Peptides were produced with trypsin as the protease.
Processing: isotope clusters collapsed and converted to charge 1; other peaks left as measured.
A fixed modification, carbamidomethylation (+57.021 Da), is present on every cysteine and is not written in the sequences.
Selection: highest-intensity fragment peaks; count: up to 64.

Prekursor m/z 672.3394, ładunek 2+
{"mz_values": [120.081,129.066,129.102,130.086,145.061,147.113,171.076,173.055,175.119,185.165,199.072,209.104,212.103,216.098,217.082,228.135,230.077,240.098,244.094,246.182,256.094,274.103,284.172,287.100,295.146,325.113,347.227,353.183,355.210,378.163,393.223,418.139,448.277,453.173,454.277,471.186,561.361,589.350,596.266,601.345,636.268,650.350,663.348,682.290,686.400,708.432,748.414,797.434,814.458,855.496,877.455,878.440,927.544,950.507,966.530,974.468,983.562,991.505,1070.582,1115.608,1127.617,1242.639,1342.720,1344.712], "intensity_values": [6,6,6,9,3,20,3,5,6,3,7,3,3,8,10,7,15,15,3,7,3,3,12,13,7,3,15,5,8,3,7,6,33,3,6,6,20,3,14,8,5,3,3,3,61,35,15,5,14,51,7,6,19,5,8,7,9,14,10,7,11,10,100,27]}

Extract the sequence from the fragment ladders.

Precursor: m/z 672.3394; charge: 2+; neutral mass: 1342.664 Da.

y ladder as read from the C-terminus, with water plus a proton (19.018) as the base:
y1 147.113: +128.095 = K
y2 284.172: +137.059 = H
y3 355.210: +71.038 = A
y4 454.277: +99.067 = V
y5 601.345: +147.068 = F
y6 748.414: +147.069 = F
y7 877.455: +129.041 = E
y8 991.505: +114.050 = N
Last y -> MH+ (whole peptide): 352.17 = an open gap

The b series goes from the N-terminus, and its starting value is a proton (1.007):
b? 240.098: +239.091 = an open gap
b? 353.183: +113.085 = L/I
b? 596.266: +243.083 = a gap that could be D + Q, or E + N, or G + W

Partial sequence: {239.091}LNEFFVAHK. Read L as L or I.

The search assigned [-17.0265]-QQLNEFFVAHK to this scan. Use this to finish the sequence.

[-17.0265]-QQ accounts for the 239.091 gap (calc. 239.091).
The whole peptide comes to 1342.667 Da, against 1342.664 measured.

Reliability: secure
Peaks accounted for: y1 at 147.113, b2 at 240.098, y6 at 748.414, y8 at 991.505, b5 at 596.266, y2 at 284.172, y1-NH3 at 130.086, y3 at 355.210, y5 at 601.345, y7 at 877.455, y8-NH3 at 974.468, imm F at 120.081, y1-H2O at 129.102, y4 at 454.277, b3 at 353.183, a2 at 212.103